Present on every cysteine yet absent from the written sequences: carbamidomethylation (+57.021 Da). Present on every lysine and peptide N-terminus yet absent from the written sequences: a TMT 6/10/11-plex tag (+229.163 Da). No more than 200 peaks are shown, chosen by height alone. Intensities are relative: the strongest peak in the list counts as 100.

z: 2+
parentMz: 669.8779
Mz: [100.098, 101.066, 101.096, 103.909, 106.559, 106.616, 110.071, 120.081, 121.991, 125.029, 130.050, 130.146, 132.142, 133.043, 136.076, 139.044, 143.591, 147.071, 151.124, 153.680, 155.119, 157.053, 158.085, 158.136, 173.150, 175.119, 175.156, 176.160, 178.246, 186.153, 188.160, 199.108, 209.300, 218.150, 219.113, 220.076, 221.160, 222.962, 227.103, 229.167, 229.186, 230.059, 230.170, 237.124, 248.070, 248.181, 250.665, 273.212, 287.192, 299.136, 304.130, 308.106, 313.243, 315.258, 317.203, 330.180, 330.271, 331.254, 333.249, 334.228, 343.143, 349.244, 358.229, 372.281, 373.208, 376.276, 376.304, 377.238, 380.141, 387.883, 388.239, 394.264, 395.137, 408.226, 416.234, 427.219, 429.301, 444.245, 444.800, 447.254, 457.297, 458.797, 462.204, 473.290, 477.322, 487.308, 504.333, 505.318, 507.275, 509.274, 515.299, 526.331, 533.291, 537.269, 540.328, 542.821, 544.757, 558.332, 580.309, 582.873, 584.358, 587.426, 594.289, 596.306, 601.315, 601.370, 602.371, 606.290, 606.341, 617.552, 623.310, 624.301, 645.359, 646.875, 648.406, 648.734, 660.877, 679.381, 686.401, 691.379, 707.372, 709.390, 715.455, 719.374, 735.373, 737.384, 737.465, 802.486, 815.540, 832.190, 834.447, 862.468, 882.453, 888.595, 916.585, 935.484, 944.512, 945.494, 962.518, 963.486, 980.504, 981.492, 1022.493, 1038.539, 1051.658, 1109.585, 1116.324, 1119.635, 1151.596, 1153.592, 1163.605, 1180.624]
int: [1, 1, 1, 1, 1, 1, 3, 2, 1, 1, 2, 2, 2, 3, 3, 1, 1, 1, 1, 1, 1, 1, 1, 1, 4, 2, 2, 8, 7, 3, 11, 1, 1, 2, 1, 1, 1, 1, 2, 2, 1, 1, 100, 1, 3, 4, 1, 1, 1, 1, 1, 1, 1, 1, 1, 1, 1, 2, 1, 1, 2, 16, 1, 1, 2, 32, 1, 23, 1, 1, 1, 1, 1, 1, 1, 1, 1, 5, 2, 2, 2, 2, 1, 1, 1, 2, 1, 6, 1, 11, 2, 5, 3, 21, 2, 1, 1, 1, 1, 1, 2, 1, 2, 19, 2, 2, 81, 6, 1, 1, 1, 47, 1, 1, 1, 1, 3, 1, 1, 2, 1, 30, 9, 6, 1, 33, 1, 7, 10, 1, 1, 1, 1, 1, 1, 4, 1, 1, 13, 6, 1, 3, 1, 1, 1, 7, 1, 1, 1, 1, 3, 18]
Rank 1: FCSLPEK (prob. 0.99)
Mods: only the fixed ones
Formula: C55[13C]8H101N11[15N]2O16S
Bond coverage: 6 of 6
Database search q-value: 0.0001
Protein: Tripeptidyl-peptidase 2 (TPP2, P29144)
Protein's organism: Homo sapiens
Neutral mass: 1337.741 Da
Residues the ladder does not order: none
Marked peaks:
y1	376.28
y2	505.32
y3	602.37
y4	715.46
y4^2+	358.23
y5	802.49
y6	962.52
b1	377.24
b2	537.27
b3	624.30
b4	737.38
b6	963.49
y2-H2O	487.31
y3-H2O	584.36
y6-H2O	944.51
y6-NH3	945.49
b3-H2O	606.29
b4-H2O	719.37
a1	349.24
a2	509.27
a3	596.31
a4	709.39
a6	935.48
precursor-H2O^2+	660.88
internal PE-CO	199.11
internal CS-CO	220.08
internal PE	227.10
internal CS-H2O	230.06
internal CS	248.07
internal SLPE	427.22
F immonium	120.08
C(cam) immonium	133.04
cleaved tag	230.17
reporter ion	130.15

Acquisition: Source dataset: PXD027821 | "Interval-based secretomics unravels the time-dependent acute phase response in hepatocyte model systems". Organism(s): Homo sapiens. Sample details: material: secretome (cell culture supernatant). Cleaved with trypsin. Instrument | Q Exactive.